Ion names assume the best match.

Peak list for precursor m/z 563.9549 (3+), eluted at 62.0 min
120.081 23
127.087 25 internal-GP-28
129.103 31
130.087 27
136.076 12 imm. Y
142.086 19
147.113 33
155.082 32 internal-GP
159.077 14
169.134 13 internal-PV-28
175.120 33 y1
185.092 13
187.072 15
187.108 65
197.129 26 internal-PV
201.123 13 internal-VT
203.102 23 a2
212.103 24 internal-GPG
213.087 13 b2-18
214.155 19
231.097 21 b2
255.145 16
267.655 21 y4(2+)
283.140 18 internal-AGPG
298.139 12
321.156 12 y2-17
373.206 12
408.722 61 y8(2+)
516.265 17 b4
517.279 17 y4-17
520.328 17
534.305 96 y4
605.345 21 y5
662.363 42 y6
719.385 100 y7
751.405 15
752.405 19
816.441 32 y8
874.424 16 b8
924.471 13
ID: TEK(cm)VTEAGPGGAPVYR - 70%
Measured neutral mass: 1688.843 Da

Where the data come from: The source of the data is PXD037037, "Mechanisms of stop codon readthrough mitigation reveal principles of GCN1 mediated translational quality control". The study's record names Caenorhabditis elegans and Homo sapiens. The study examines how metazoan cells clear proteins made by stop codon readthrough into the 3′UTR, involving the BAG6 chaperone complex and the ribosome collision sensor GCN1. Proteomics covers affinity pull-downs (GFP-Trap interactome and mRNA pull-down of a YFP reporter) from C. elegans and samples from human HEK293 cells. Enzyme used for proteolysis: trypsin. Instrument used: Q Exactive HF. Fragmentation used: HCD.